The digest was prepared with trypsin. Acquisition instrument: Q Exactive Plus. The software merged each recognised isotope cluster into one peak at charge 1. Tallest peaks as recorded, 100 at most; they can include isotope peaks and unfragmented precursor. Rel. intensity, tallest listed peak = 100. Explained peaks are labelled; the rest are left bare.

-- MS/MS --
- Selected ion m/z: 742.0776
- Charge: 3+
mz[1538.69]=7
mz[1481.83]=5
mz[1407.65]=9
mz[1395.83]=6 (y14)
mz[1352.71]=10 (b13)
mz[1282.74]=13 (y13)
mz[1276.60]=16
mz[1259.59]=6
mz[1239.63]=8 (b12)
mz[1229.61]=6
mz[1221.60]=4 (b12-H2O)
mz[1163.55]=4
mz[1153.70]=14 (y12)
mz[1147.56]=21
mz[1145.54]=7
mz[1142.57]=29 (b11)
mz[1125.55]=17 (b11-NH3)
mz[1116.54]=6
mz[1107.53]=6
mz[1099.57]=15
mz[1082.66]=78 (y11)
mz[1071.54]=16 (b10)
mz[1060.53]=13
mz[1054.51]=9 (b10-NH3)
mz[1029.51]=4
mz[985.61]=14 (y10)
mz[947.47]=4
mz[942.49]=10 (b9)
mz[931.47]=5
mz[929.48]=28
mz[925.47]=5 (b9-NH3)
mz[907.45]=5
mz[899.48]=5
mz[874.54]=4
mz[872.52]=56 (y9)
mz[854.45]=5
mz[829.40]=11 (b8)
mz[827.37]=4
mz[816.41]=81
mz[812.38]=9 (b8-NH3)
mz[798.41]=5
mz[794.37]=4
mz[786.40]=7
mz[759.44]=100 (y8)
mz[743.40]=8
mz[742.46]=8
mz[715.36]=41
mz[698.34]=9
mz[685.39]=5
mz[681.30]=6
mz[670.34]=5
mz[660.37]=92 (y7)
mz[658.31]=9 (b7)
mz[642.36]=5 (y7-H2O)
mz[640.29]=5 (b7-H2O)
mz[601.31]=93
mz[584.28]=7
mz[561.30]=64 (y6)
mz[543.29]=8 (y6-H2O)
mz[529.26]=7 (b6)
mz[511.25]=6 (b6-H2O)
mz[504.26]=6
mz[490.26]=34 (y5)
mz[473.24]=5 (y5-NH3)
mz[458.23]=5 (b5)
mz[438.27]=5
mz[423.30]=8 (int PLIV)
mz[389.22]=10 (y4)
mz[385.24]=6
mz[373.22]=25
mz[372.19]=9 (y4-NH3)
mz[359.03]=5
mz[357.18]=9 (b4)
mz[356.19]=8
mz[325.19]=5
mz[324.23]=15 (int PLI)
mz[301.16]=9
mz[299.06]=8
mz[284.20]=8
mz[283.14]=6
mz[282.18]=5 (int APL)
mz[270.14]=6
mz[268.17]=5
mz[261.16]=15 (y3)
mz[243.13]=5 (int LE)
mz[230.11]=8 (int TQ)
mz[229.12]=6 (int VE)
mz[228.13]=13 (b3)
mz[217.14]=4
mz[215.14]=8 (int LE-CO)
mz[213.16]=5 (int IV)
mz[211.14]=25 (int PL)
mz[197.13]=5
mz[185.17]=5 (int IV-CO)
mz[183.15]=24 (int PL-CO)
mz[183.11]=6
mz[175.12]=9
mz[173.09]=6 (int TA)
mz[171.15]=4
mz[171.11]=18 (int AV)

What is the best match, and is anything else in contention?
1. GAVETAEK[Carbamyl]LEAPLIVVATQGGK, 90%